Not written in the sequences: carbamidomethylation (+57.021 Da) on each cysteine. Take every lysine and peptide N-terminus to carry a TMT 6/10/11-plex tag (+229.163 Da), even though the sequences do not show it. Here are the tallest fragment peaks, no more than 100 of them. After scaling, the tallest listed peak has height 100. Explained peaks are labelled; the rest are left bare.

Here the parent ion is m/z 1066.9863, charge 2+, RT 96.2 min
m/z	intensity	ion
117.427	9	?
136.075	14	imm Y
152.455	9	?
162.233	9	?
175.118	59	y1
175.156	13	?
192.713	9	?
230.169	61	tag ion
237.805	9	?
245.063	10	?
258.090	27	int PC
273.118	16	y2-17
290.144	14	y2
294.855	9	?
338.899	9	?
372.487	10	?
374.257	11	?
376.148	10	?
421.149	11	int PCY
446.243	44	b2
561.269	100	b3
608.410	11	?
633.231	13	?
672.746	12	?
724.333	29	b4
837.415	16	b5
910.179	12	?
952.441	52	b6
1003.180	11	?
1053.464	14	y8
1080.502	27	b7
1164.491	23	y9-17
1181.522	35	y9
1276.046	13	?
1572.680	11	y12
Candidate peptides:
1) TDDYLDQPCYETIN[Deamidated]R - secure
Error: +0.4 ppm | Bond coverage: 8 of 14 | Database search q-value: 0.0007 | Protein's organism: Homo sapiens | Residues whose order the peaks leave open: T1-D2, P8-I13

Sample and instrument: The specimen is from Homo sapiens. The sample: strain: KKU-055; material: biliary tract cancer cells; extract: whole proteome. Protease: trypsin. The instrument in this experiment was Q Exactive.